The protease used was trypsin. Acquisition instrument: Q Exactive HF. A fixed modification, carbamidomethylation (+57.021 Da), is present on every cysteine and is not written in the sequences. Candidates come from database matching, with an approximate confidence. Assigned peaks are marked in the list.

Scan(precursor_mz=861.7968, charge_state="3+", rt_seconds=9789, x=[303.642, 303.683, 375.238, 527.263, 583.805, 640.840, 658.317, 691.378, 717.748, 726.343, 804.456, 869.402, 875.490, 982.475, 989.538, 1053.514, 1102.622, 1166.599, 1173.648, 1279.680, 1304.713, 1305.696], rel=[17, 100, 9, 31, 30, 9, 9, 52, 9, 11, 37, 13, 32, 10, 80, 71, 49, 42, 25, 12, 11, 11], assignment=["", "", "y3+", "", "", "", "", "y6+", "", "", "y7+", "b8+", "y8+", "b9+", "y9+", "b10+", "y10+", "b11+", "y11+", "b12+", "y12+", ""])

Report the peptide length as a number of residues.
It contains 24 residues.

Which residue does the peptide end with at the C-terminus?
It is arginine (R).

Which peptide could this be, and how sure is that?
* LPQADNETIAILMAINALSTQLSR (99%)

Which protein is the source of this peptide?
Cell division protein ZapA (IGS65_009120, A0AAX1K245), residues 45 to 68.

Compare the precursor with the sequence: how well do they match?
The theoretical value, m/z 861.7985, yields a relative error of -2.0 ppm.